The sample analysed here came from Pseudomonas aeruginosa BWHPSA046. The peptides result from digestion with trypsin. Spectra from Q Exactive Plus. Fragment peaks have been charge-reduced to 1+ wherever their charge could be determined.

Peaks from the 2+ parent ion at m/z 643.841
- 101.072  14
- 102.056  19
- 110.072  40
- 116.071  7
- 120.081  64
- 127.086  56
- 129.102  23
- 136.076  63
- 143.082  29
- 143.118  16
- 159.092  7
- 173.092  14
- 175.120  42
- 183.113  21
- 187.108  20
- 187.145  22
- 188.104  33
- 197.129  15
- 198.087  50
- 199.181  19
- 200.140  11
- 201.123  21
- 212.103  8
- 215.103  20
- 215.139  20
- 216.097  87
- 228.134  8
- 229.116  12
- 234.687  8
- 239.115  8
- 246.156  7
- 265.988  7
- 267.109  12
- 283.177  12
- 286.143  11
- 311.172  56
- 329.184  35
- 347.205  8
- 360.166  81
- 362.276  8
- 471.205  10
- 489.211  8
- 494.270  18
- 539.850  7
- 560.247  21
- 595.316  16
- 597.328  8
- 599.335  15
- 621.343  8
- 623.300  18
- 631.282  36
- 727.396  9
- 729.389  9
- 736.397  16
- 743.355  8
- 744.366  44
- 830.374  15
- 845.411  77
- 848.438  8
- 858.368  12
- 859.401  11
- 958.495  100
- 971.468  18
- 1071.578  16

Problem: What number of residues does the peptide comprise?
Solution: Residues: 12.

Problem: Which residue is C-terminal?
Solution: F, that is, phenylalanine.

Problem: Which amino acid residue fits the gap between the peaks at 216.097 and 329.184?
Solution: The interval measures 113.087 and matches leucine or isoleucine (L/I), residue mass 113.084.

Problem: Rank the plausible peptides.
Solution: NTILTLAAEHGF
Conf.: near certain, 99%
Competing matches: n/a

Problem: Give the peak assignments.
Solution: 102.056 is immonium E, 110.072 is immonium H, 120.081 is immonium F, 143.082 is int AA, 187.145 is int TI-CO, 188.104 is a_2+, 197.129 is int TI-H2O, 198.087 is b_2-H2O+, 215.139 is int TI, 216.097 is b_2+, 239.115 is int EH-CO, 267.109 is int EH, 311.172 is b_3-H2O+, 329.184 is b_3+, 360.166 is y_3+, 471.205 is y_4-H2O+, 489.211 is y_4+, 560.247 is y_5+, 631.282 is y_6+, 744.366 is y_7+, 845.411 is y_8+, 958.495 is y_9+, 1071.578 is y_10+

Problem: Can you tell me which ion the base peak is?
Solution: The peak at m/z 958.495 belongs to y_9+, i.e. the last 9 residues (LTLAAEHGF), charge 1+.

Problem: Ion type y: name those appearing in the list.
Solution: y3, y4, y5, y6, y7, y8, y9 and y10.

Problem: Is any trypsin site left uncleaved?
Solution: No site was missed.